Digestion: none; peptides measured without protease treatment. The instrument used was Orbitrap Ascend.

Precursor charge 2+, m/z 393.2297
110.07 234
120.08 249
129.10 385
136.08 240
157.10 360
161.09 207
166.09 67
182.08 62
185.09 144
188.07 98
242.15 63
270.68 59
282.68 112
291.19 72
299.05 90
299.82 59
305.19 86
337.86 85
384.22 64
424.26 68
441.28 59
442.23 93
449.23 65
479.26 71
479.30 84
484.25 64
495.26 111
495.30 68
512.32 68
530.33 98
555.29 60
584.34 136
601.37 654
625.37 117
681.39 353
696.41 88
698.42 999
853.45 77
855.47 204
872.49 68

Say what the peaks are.
161.09 (y_2) | 530.33 (y_5) | 601.37 (y_6) | 698.42 (y_7) | 185.09 (b_2) | 384.22 (b_4) | 625.37 (b_6) | 696.41 (b_7) | 584.34 (y_6-NH3) | 681.39 (y_7-NH3) | 479.30 (b_5-H2O) | 157.10 (a_2) | 242.15 (internal LQ) | 441.28 (internal AKLQ)

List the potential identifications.
1. SPAKLQAA	very high

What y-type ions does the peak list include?
y2, y5, y6 and y7.

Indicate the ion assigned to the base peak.
Peak at m/z 698.42, assigned y_7: the last 7 residues (PAKLQAA), charge 1+.

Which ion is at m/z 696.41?
m/z 696.41 is b_7: the first 7 residues (SPAKLQA), charge 1+.

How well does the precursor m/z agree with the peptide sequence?
From the calculated m/z, 393.2294, an error of +0.7 ppm follows.